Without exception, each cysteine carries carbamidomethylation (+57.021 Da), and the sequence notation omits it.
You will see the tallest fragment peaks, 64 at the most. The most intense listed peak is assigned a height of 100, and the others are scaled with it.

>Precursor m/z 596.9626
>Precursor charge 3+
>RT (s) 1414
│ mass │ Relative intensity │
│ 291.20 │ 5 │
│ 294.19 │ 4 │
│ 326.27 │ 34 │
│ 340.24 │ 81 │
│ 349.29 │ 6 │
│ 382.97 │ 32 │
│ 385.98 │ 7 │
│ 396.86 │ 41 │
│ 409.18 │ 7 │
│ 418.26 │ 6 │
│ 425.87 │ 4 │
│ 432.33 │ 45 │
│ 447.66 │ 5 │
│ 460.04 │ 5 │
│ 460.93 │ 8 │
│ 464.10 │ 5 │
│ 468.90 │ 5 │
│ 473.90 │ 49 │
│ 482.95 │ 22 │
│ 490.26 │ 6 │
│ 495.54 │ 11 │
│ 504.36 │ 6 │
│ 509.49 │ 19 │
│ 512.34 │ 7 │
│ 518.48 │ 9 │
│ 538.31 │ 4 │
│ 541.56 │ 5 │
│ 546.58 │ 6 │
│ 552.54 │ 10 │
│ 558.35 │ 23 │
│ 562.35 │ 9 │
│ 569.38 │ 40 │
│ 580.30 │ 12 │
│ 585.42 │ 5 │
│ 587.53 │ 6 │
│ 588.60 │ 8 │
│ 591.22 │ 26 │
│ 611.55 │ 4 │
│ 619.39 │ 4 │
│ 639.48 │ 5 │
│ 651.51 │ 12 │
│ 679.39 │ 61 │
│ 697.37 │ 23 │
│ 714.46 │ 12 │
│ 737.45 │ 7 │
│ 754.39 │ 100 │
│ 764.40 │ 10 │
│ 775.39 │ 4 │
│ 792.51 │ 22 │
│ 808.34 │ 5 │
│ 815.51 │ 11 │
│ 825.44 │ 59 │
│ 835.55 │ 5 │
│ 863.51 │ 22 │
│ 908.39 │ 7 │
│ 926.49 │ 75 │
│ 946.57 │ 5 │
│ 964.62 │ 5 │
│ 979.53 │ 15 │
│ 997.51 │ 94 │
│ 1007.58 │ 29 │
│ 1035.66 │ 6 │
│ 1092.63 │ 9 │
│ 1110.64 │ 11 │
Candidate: HRN[Deamidated]GNVIATAGQGYSSR
Confidence: 0.85
Lower-ranked matches: HRNGN[Deamidated]VIATAGQGYSSR (prob. 0.10)
The doubt is over which residue is modified.
Modified residues: deamidation on N3; Chemical formula: C73H117N27O26; Calculated monoisotopic mass: 1787.8663 Da; Mass error: -0.2 ppm; Bonds covered: 13 of 16; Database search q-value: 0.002; Neutral mass: 1787.866 Da
Labelled peaks (top candidate): 349.29 y3 | 512.34 y4 | 569.38 y5 | 697.37 y6 | 754.39 y7 | 825.44 y8 | 926.49 y9 | 997.51 y10 | 1110.64 y11 | 294.19 b2 | 409.18 b3 | 580.30 b5 | 679.39 b6 | 340.24 b6(2+) | 792.51 b7 | 396.86 b7(2+) | 863.51 b8 | 432.33 b8(2+) | 964.62 b9 | 482.95 b9(2+) | 1035.66 b10 | 518.48 b10(2+) | 1092.63 b11 | 639.48 b13(2+) | 764.40 b15(2+) | 737.45 y7-NH3 | 979.53 y10-H2O | 562.35 b5-H2O | 775.39 b7-NH3 | 946.57 b9-H2O | 473.90 b9-H2O(2+) | 509.49 b10-H2O(2+) | 591.22 precursor-H2O(3+)

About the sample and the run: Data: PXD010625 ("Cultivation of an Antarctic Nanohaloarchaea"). Recorded for this sample: run type: fraction series; organism: Candidatus Nanohaloarchaeum antarcticus with Halorubrum lacusprofundi (enrichment co-culture); material: cells (whole cell protein extract); extract: SDS-PAGE gel slice, in-gel trypsin digest; fraction: gel slice 175-315 kDa. The peptides come from proteins digested with trypsin. Mass spectrometer: Orbitrap Fusion Lumos. Fragment masses are of low resolution, good to about 0.5 m/z.